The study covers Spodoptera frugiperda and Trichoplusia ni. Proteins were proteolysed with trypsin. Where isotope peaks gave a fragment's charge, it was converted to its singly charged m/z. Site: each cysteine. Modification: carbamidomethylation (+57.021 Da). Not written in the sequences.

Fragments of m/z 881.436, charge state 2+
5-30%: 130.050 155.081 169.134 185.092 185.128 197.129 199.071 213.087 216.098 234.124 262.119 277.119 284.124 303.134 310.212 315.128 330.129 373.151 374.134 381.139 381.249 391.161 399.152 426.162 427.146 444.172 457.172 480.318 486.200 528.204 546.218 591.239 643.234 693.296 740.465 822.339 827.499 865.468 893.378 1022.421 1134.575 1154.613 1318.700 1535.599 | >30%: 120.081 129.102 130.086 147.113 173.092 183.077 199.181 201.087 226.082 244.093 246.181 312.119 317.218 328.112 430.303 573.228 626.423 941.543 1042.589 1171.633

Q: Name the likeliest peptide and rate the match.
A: {"EAENFETNSNPVIAVK": 0.99}

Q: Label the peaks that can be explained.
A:
immonium F	120.08
y1-H2O	129.10
y1-NH3	130.09
y1	147.11
internal PV-CO	169.13
a2	173.09
b2-H2O	183.08
internal IA	185.13
internal PV	197.13
b2	201.09
internal TN	216.10
internal EN-H2O	226.08
internal NF-CO	234.12
internal EN	244.09
y2	246.18
internal NF	262.12
internal FE	277.12
internal PVI	310.21
b3-H2O	312.12
internal AEN	315.13
y3	317.22
b3	330.13
internal ENF-H2O	373.15
internal PVIA	381.25
internal ENF	391.16
b4-H2O	426.16
b4-NH3	427.15
y4	430.30
b4	444.17
internal PVIAV	480.32
b5-H2O	573.23
b5	591.24
y6	626.42
y7	740.47
y8	827.50
y9	941.54
y10	1042.59
y11-NH3	1154.61
y11	1171.63
y12	1318.70

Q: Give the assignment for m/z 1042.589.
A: The annotation at m/z 1042.589 is y10, which stands for the last 10 residues (TNSNPVIAVK), charge 1+.

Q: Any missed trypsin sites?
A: Zero.

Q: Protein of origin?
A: Replication protein A subunit (SFRICE_006183, A0A2H1WY01, Spodoptera frugiperda), residues 348 to 363.

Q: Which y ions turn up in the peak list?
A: y1, y2, y3, y4, y6, y7, y8, y9, y10, y11 and y12.